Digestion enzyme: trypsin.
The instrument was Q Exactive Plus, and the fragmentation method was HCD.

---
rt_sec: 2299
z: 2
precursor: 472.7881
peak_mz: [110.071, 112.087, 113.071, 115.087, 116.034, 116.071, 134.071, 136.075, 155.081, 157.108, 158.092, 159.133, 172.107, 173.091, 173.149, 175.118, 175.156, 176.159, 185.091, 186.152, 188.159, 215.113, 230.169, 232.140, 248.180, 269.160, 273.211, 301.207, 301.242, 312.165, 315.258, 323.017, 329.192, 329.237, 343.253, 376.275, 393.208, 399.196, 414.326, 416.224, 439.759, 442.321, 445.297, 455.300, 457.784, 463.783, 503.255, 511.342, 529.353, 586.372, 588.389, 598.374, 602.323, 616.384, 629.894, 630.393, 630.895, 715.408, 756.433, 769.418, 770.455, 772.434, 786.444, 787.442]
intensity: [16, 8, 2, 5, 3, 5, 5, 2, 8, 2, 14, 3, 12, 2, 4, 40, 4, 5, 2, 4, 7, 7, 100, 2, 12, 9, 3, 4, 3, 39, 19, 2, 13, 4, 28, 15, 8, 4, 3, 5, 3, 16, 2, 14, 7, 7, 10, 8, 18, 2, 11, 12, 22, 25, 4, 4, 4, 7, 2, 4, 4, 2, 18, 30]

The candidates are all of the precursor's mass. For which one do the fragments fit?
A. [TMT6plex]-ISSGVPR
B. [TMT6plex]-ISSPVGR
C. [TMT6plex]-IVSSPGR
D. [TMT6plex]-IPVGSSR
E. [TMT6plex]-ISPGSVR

Choice C, [TMT6plex]-IVSSPGR.

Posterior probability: 99%
Marked peaks: 230.169 (whole tag), 175.118 (y1), 312.165 (y3-NH3), 343.253 (b1), 616.384 (b4), 602.323 (y6), 315.258 (a1), 529.353 (b3), 442.321 (b2), 158.092 (y1-NH3), 329.192 (y3), 598.374 (b4-H2O), 588.389 (a4), 503.255 (y5), 155.081 (int(PG)), 112.087 (R-NH3 immonium), 511.342 (b3-H2O), 215.113 (y2-NH3), 463.783 (precursor-H2O^2), 416.224 (y4), 399.196 (y4-NH3), 770.455 (b6), 414.326 (a2), 157.108 (y1-H2O), 232.140 (y2), 185.091 (int(SP))